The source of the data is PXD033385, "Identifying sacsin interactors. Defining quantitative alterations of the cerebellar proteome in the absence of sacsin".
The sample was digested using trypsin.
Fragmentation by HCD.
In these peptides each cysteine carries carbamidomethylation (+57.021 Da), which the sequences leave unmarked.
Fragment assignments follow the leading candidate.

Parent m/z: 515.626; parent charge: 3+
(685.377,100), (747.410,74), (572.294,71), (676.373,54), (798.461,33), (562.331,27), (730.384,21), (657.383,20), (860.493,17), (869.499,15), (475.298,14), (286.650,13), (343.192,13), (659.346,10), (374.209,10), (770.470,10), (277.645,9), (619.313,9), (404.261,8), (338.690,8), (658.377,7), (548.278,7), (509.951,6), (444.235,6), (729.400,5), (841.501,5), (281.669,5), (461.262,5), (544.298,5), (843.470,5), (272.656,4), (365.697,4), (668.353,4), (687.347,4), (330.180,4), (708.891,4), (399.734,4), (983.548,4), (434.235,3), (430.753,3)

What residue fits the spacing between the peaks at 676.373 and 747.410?
Subtraction gives 71.037, which matches the residue mass of alanine (A) (71.037).

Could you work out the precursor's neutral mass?
Evaluating 3 × (m/z − 1.00728) gives 1543.856 Da.

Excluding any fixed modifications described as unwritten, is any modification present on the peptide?
No modification to report.

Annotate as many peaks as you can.
404.261 y3 +TRK | 475.298 y4 +A | 562.331 y5 +S | 281.669 y5^2+ | 676.373 y6 +N | 338.690 y6^2+ | 747.410 y7 +A | 374.209 y7^2+ | 860.493 y8 +L | 430.753 y8^2+ | 444.235 b3 +RWT | 572.294 b4 +Q | 286.650 b4^2+ | 685.377 b5 +L | 798.461 b6 +L | 399.734 b6^2+ | 869.499 b7 +A | 983.548 b8 +N | 659.346 y6-17 | 330.180 y6-17^2+ | 729.400 y7-18 | 730.384 y7-17 | 365.697 y7-17^2+ | 843.470 y8-17 | 277.645 b4-18^2+ | 668.353 b5-17 | 544.298 a4 | 657.383 a5 | 770.470 a6 | 841.501 a7 | 509.951 precursor-17^3+

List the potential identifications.
RWTQLLANSATRK
Probability correct: 99%

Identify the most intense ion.
The signal at m/z 685.377 corresponds to b5, namely the first 5 residues (RWTQL), charge 1+.

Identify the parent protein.
Spectrin alpha chain, non-erythrocytic 1 (Sptan1, P16546, Mus musculus), residues 2064 to 2076.